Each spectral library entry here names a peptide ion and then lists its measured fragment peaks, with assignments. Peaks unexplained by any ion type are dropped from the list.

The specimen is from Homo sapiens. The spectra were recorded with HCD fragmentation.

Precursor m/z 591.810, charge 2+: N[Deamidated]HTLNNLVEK
{"mz": 110.072, "int": 29} immonium H
{"mz": 129.102, "int": 60} y1-H2O+
{"mz": 130.086, "int": 25} y1-NH3+
{"mz": 147.113, "int": 57} y1+
{"mz": 225.098, "int": 82} a2+
{"mz": 235.083, "int": 16} b2-H2O+
{"mz": 253.093, "int": 21} b2+
{"mz": 258.145, "int": 47} y2-H2O+
{"mz": 276.155, "int": 45} y2+
{"mz": 336.131, "int": 21} b3-H2O+
{"mz": 354.142, "int": 15} b3+
{"mz": 375.223, "int": 22} y3+
{"mz": 449.215, "int": 11} b4-H2O+
{"mz": 525.292, "int": 22} y9-H2O++
{"mz": 534.298, "int": 24} y9++
{"mz": 582.805, "int": 100} p-H2O++
{"mz": 677.303, "int": 16} b6-H2O+
{"mz": 695.311, "int": 26} b6+
{"mz": 716.395, "int": 30} y6+
{"mz": 790.383, "int": 19} b7-H2O+
{"mz": 829.481, "int": 44} y7+
{"mz": 889.456, "int": 14} b8-H2O+
{"mz": 907.457, "int": 15} b8+
{"mz": 930.527, "int": 92} y8+
Chance of being right: 0.99

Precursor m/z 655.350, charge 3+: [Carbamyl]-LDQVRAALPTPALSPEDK
{"mz": 147.113, "int": 21} y1+
{"mz": 256.166, "int": 23} int. AAL
{"mz": 428.724, "int": 87} y8++
{"mz": 455.756, "int": 31} b8++
{"mz": 488.235, "int": 26} y4+
{"mz": 504.284, "int": 22} b9++
{"mz": 527.777, "int": 27} y10++
{"mz": 575.269, "int": 17} y5+
{"mz": 584.318, "int": 11} y11++
{"mz": 688.353, "int": 14} y6+
{"mz": 759.387, "int": 12} y7+
{"mz": 856.443, "int": 100} y8+
{"mz": 957.489, "int": 12} y9+
{"mz": 1007.563, "int": 28} b9+
{"mz": 1036.524, "int": 13} y10-H2O+
{"mz": 1054.542, "int": 77} y10+
Chance of being right: 0.99

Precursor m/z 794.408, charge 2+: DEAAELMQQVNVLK
{"mz": 115.087, "int": 5} int. AA-CO
{"mz": 129.103, "int": 17} y1-H2O+
{"mz": 130.087, "int": 14} y1-NH3+
{"mz": 143.082, "int": 10} int. AA
{"mz": 147.113, "int": 20} y1+
{"mz": 186.124, "int": 5} int. VN-CO
{"mz": 201.087, "int": 21} int. EA
{"mz": 214.119, "int": 12} int. VN
{"mz": 217.083, "int": 39} a2+
{"mz": 242.187, "int": 4} y2-H2O+
{"mz": 243.135, "int": 5} int. EL
{"mz": 245.077, "int": 100} b2+
{"mz": 254.114, "int": 4} int. EAA-H2O
{"mz": 260.106, "int": 4} int. MQ
{"mz": 260.198, "int": 33} y2+
{"mz": 272.124, "int": 13} int. EAA
{"mz": 298.104, "int": 7} b3-H2O+
{"mz": 313.187, "int": 5} int. VNV
{"mz": 314.172, "int": 12} int. AEL
{"mz": 316.114, "int": 88} b3+
{"mz": 327.203, "int": 6} int. NVL
{"mz": 359.266, "int": 11} y3+
{"mz": 369.140, "int": 5} b4-H2O+
{"mz": 385.208, "int": 3} int. AAEL
{"mz": 387.151, "int": 19} b4+
{"mz": 441.245, "int": 5} int. QVNV
{"mz": 456.284, "int": 7} y4-NH3+
{"mz": 473.310, "int": 38} y4+
{"mz": 498.185, "int": 4} b5-H2O+
{"mz": 516.195, "int": 11} b5+
{"mz": 572.379, "int": 18} y5+
{"mz": 601.282, "int": 4} a6+
{"mz": 629.278, "int": 8} b6+
{"mz": 683.413, "int": 8} y6-NH3+
{"mz": 700.439, "int": 19} y6+
{"mz": 811.470, "int": 17} y7-NH3+
{"mz": 828.496, "int": 22} y7+
{"mz": 942.509, "int": 5} y8-NH3+
{"mz": 959.536, "int": 41} y8+
{"mz": 1072.620, "int": 21} y9+
{"mz": 1201.659, "int": 12} y10+
{"mz": 1272.708, "int": 9} y11+
Chance of being right: 0.99

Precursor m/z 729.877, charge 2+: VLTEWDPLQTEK
{"mz": 129.102, "int": 27} y1-H2O+
{"mz": 130.086, "int": 11} y1-NH3+
{"mz": 147.113, "int": 22} y1+
{"mz": 159.092, "int": 13} immonium W
{"mz": 183.149, "int": 16} int. PL-CO
{"mz": 185.165, "int": 55} a2+
{"mz": 197.128, "int": 8} int. LT-H2O
{"mz": 203.103, "int": 16} int. TE-CO
{"mz": 211.144, "int": 5} int. PL
{"mz": 213.087, "int": 4} int. DP
{"mz": 213.160, "int": 47} b2+
{"mz": 215.139, "int": 5} int. LT
{"mz": 231.097, "int": 26} int. TE
{"mz": 296.197, "int": 10} b3-H2O+
{"mz": 314.207, "int": 5} b3+
{"mz": 339.203, "int": 11} int. PLQ
{"mz": 377.203, "int": 15} y3+
{"mz": 417.175, "int": 5} int. TEW
{"mz": 505.255, "int": 10} y4+
{"mz": 532.207, "int": 5} int. TEWD
{"mz": 615.294, "int": 4} y10-NH3++
{"mz": 618.342, "int": 5} y5+
{"mz": 697.389, "int": 5} y6-H2O+
{"mz": 698.370, "int": 10} y6-NH3+
{"mz": 715.398, "int": 100} y6+
{"mz": 720.865, "int": 6} p-H2O++
{"mz": 830.429, "int": 37} y7+
{"mz": 1016.508, "int": 58} y8+
{"mz": 1145.549, "int": 20} y9+
{"mz": 1246.600, "int": 39} y10+
Chance of being right: 0.99

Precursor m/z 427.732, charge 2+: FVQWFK
{"mz": 120.081, "int": 100} immonium F
{"mz": 129.103, "int": 8} y1-H2O+
{"mz": 130.087, "int": 6} y1-NH3+
{"mz": 147.113, "int": 9} y1+
{"mz": 159.092, "int": 2} immonium W
{"mz": 219.150, "int": 63} a2+
{"mz": 228.135, "int": 5} int. VQ
{"mz": 247.144, "int": 6} b2+
{"mz": 276.171, "int": 4} y2-H2O+
{"mz": 287.151, "int": 5} int. QW-CO
{"mz": 294.182, "int": 16} y2+
{"mz": 306.160, "int": 3} int. WF-CO
{"mz": 315.146, "int": 6} int. QW
{"mz": 334.156, "int": 2} int. WF
{"mz": 375.203, "int": 2} b3+
{"mz": 414.216, "int": 3} int. VQW
{"mz": 462.213, "int": 7} int. QWF
{"mz": 480.261, "int": 11} y3+
{"mz": 590.309, "int": 18} y4-H2O+
{"mz": 591.296, "int": 28} y4-NH3+
{"mz": 608.320, "int": 13} y4+
{"mz": 707.388, "int": 10} y5+
Chance of being right: 0.99

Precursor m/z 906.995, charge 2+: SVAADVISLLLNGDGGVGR
{"mz": 143.081, "int": 5} int. AA
{"mz": 159.112, "int": 28} a2+
{"mz": 175.118, "int": 7} y1+
{"mz": 187.107, "int": 36} b2+
{"mz": 201.124, "int": 5} int. IS
{"mz": 232.140, "int": 25} y2+
{"mz": 240.134, "int": 9} b3-H2O+
{"mz": 258.108, "int": 27} int. AAD
{"mz": 258.144, "int": 35} b3+
{"mz": 286.139, "int": 8} int. ADV
{"mz": 311.170, "int": 7} b4-H2O+
{"mz": 329.144, "int": 4} int. DGGV
{"mz": 329.181, "int": 16} b4+
{"mz": 357.175, "int": 21} int. VAAD
{"mz": 388.229, "int": 5} y4+
{"mz": 400.181, "int": 5} int. LNGD
{"mz": 426.197, "int": 52} b5-H2O+
{"mz": 444.207, "int": 28} b5+
{"mz": 445.251, "int": 64} y5+
{"mz": 470.258, "int": 8} y10-H2O++
{"mz": 515.282, "int": 8} a6+
{"mz": 525.265, "int": 31} b6-H2O+
{"mz": 543.276, "int": 21} b6+
{"mz": 560.275, "int": 7} y6+
{"mz": 617.299, "int": 23} y7+
{"mz": 638.348, "int": 10} b7-H2O+
{"mz": 656.358, "int": 6} b7+
{"mz": 714.312, "int": 7} y8-NH3+
{"mz": 725.380, "int": 13} b8-H2O+
{"mz": 731.341, "int": 60} y8+
{"mz": 743.390, "int": 5} b8+
{"mz": 827.403, "int": 5} y9-NH3+
{"mz": 838.468, "int": 9} b9-H2O+
{"mz": 844.424, "int": 72} y9+
{"mz": 957.508, "int": 68} y10+
{"mz": 1070.591, "int": 34} y11+
{"mz": 1139.614, "int": 5} y12-H2O+
{"mz": 1140.604, "int": 7} y12-NH3+
{"mz": 1157.624, "int": 100} y12+
{"mz": 1270.709, "int": 67} y13+
{"mz": 1369.778, "int": 14} y14+
{"mz": 1484.806, "int": 15} y15+
{"mz": 1555.827, "int": 4} y16+
Chance of being right: 0.99